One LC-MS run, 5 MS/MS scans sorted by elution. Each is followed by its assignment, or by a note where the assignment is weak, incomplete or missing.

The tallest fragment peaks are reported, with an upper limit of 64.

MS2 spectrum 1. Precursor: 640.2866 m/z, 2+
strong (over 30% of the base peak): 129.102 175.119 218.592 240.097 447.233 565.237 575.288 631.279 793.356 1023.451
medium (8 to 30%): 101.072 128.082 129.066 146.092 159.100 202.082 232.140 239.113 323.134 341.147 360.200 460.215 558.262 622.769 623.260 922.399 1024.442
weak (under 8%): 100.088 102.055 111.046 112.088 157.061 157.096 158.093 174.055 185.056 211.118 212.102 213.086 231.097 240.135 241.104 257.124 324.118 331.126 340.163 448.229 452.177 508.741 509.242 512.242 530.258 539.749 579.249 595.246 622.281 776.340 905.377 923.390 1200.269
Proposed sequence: QQTEW[Dioxidation]QSGQR
Estimated probability: 0.90
Stretches of unproven order: G8-Q9
Explained peaks: a1 (101.072); imm E (102.055); imm R-NH3 (112.088); y1-NH3 (158.093); y1 (175.119); int(TE-H2O) (213.086); int(TE) (231.097); b2-H2O (239.113); b2-NH3 (240.097); b2 (257.124); b3-H2O (340.163); b3-NH3 (341.147); y3 (360.200); y4 (447.233); y5-NH3 (558.262); y5 (575.288); precursor-H2O++ (631.279); y6-NH3 (776.340); y6 (793.356); y7-NH3 (905.377); y7 (922.399); y8 (1023.451)

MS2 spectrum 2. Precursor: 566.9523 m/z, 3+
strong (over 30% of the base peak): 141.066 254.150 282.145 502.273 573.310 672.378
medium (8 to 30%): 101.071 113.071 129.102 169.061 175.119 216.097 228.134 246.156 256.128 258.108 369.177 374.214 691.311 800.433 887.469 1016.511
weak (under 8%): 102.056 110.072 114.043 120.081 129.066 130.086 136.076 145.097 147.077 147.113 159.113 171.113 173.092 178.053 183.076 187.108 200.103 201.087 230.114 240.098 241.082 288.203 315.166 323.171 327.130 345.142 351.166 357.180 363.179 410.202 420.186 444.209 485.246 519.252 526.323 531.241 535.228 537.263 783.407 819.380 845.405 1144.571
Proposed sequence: D[Dehydrated]ALSSVQESQVAQQAR
Estimated probability: 0.90
Stretches of unproven order: D1-A2, S5-V6
Explained peaks: imm Q (101.071); imm E (102.056); a2 (141.066); int(SV-CO) (159.113); b2 (169.061); int(VA) (171.113); y1 (175.119); int(SV) (187.108); int(AQ) (200.103); int(SQ) (216.097); int(VQ) (228.134); int(QE-CO) (230.114); int(QE-H2O) (240.098); y2 (246.156); a3 (254.150); int(QE) (258.108); b3 (282.145); int(SVQ) (315.166); int(QES-H2O) (327.130); int(QES) (345.142); b4-H2O (351.166); b4 (369.177); y3 (374.214); int(SVQE) (444.209); y4-NH3 (485.246); y4 (502.273); b6-H2O (537.263); y5 (573.310); y6 (672.378); y7-NH3 (783.407); y7 (800.433); y8 (887.469); y9 (1016.511); y10 (1144.571)

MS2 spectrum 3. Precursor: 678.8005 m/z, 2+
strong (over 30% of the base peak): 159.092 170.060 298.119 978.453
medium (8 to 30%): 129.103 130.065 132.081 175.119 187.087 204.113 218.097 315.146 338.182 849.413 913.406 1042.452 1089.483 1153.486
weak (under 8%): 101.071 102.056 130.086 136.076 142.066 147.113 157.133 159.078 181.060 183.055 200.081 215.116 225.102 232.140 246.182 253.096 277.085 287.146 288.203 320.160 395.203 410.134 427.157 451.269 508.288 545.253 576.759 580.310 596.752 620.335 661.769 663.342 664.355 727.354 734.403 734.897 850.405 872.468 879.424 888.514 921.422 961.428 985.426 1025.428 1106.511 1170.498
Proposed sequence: WQEE[Carbamidomethyl]M[Oxidation]ELYR
Estimated probability: 0.75
Explained peaks: imm Q (101.071); imm E (102.056); imm Y (136.076); imm W (159.092); y1 (175.119); int(M[Oxidation]E) (277.085); a2 (287.146); b2-NH3 (298.119); b2 (315.146); y2 (338.182); b3-NH3 (427.157); y3 (451.269); y8-H2O++ (576.759); y4 (580.310); y5 (727.354); y6-CH4SO (849.413); y6 (913.406); y7-CH4SO (978.453); y7-NH3 (1025.428); y7 (1042.452); y8-CH4SO (1106.511); y8-NH3 (1153.486); y8 (1170.498)

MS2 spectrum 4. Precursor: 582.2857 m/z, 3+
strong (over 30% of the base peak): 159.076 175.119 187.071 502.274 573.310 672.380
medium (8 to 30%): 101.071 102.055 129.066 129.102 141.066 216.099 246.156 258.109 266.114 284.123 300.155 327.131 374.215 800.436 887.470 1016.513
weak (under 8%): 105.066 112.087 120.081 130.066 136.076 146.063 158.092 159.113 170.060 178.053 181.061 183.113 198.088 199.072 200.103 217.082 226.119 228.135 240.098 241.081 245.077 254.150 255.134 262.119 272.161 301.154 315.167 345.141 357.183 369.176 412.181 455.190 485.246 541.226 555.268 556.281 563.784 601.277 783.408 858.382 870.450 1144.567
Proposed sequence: DALSS[Formyl]VQESQVAQQAR
Estimated probability: 0.80
Other contenders: DALS[Formyl]SVQESQVAQQAR, probability 0.10
Explained peaks, taking the likeliest candidate: imm Q (101.071); imm E (102.055); imm R-NH3 (112.087); y1-NH3 (158.092); a2 (159.076); y1 (175.119); b2 (187.071); int(SQ-H2O) (198.088); int(ES-H2O) (199.072); int(AQ) (200.103); int(SQ) (216.099); int(ES) (217.082); int(VQ) (228.135); int(QE-H2O) (240.098); y2 (246.156); int(QE) (258.109); a3 (272.161); b3 (300.155); int(SQV) (315.167); int(QES-H2O) (327.131); int(QES) (345.141); b4-H2O (369.176); y3 (374.215); y4-NH3 (485.246); y4 (502.274); y5-NH3 (556.281); y10-H2O++ (563.784); y5 (573.310); b6 (601.277); y6 (672.380); y7-NH3 (783.408); y7 (800.436); b8 (858.382); y8-NH3 (870.450); y8 (887.470); y9 (1016.513); y10 (1144.567)

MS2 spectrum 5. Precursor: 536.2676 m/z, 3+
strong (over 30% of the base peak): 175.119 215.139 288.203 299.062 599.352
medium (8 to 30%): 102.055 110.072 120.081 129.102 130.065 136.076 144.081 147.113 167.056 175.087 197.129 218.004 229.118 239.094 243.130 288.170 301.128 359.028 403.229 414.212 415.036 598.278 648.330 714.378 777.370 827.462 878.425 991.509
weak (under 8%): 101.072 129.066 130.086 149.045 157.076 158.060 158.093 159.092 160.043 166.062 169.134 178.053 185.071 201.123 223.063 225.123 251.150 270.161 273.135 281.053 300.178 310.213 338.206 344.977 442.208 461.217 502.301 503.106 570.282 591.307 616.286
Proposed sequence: W[Oxidation]IYHLTEGSTDLR
Estimated probability: 0.70
Explained peaks: imm E (102.055); imm H (110.072); imm Y (136.076); y1-NH3 (158.093); imm W (159.092); a1 (175.087); y1 (175.119); a2 (288.170); y2 (288.203); y3 (403.229); int(IYH) (414.212); b3-H2O (461.217); y5 (591.307); b4-H2O (598.278); b4 (616.286); y6 (648.330); y7 (777.370); y8 (878.425); y9 (991.509)

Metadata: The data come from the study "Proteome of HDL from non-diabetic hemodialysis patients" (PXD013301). Sample species: Homo sapiens. The study characterises the protein composition of HDL particles isolated from plasma of non-diabetic hemodialysis patients and compares it with HDL from healthy potential kidney donors. Label-free quantification identifies HDL proteins that are more or less abundant in hemodialysis patients. Conditions of this sample: material: HDL from plasma; clinical group: healthy control (potential kidney donor). Protease for the digest: trypsin. Mass spectrometer used: Q Exactive.